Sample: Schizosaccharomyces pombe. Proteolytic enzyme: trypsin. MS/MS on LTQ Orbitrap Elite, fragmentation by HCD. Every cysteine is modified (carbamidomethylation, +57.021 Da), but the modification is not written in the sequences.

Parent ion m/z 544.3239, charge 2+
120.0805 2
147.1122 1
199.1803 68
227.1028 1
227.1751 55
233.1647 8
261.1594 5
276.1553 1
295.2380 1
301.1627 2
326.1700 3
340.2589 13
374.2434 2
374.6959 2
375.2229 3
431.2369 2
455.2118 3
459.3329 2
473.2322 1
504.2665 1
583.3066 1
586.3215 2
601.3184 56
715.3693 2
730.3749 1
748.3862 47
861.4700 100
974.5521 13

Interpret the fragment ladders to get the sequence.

Precursor at m/z 544.3239 and 2+, hence neutral mass 1086.633 Da.

Start at 19.018 (water plus a proton) and follow the y series from the C-terminus:
y1 147.1122: +128.0944 = K
y2 276.1553: +129.0431 = E
y3 375.2229: +99.0676 = V
y4 504.2665: +129.0436 = E
y5 601.3184: +97.0519 = P
y6 748.3862: +147.0678 = F
y7 861.4700: +113.0838 = L/I
y8 974.5521: +113.0821 = L/I
Difference between MH+ and the last y ion: 113.09 = L/I

b ladder as read from the N-terminus, with a proton (1.007) as the base:
b2 227.1751: +226.1678 = maybe L/I + L/I
b3 340.2589: +113.0838 = L/I

The sequence assigned to this spectrum is LLLFPEVEK, and its computed mass is 1086.632 Da. These steps cannot tell L from I.

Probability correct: 99%
Fragment annotation: 120.08 is F immonium, 147.11 is y1, 199.18 is a2, 227.10 is internal-PE, 227.18 is b2, 233.16 is internal-LF-CO, 261.16 is internal-LF, 276.16 is y2, 301.16 is y5^2, 326.17 is internal-PEV, 340.26 is b3, 374.24 is internal-LLF, 374.70 is y6^2, 375.22 is y3, 431.24 is y7^2, 455.21 is internal-PEVE, 504.27 is y4, 583.31 is y5-H2O, 601.32 is y5, 730.37 is y6-H2O, 748.39 is y6, 861.47 is y7, 974.55 is y8